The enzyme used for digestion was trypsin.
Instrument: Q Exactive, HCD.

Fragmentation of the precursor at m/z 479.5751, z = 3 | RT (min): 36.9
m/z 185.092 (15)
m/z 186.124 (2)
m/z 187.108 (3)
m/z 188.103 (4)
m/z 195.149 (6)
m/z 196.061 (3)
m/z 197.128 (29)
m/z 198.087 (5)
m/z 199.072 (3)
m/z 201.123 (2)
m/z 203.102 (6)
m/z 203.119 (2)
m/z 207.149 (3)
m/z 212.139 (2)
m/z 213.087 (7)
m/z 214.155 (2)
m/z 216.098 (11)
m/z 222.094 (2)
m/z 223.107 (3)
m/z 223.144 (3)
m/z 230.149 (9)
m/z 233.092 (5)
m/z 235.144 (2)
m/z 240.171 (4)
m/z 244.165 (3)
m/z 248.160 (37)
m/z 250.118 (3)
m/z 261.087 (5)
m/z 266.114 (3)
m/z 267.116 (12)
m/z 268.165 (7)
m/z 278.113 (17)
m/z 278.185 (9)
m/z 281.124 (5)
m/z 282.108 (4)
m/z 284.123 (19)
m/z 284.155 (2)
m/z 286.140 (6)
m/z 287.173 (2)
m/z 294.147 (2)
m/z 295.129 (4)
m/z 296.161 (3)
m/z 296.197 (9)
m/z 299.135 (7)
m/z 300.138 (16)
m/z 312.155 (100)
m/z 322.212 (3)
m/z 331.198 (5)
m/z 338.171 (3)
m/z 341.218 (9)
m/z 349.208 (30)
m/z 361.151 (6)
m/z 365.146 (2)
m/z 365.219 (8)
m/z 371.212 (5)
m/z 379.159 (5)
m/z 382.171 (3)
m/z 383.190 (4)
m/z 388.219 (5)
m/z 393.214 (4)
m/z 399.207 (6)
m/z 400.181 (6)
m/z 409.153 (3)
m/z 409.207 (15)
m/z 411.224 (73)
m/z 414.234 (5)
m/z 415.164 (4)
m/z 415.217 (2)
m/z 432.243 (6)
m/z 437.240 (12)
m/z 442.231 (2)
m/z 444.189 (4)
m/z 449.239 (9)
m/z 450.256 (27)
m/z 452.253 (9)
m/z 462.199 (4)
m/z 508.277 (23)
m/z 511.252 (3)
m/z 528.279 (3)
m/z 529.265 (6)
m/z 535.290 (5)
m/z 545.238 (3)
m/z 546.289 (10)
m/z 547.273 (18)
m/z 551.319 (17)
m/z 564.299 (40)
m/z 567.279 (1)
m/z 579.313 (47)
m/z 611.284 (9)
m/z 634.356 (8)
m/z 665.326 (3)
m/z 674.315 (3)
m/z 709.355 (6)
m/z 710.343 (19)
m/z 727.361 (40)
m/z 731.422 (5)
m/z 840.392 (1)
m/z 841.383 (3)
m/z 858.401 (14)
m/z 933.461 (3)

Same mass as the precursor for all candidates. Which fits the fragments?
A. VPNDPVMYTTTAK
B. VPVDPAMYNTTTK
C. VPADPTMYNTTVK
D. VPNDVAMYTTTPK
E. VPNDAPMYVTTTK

Pick B, VPVDPAMYNTTTK.

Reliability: near certain, 98%
Fragment assignments:
185.09 int(DP-CO)
188.10 int(NT-CO)
197.13 b2
198.09 int(NT-H2O)
203.10 int(TT)
213.09 int(DP)
216.10 int(NT)
230.15 y2-H2O
248.16 y2
250.12 int(YN-CO)
278.11 int(YN)
278.19 b3-H2O
284.12 int(DPA)
296.20 b3
300.14 int(PAM)
312.16 int(PVD)
331.20 y3-H2O
349.21 y3
361.15 int(YNT-H2O)
379.16 int(YNT)
383.19 int(VDPA)
393.21 b4-H2O
409.15 int(MYN)
409.21 int(PVDP)
411.22 b4
415.16 int(DPAM)
432.24 y4-H2O
450.26 y4
508.28 b5
546.29 y5-H2O
547.27 y5-NH3
551.32 a6
564.30 y5
579.31 b6
611.28 int(PVDPAM)
709.36 y6-H2O
727.36 y6
840.39 y7-H2O
841.38 y7-NH3
858.40 y7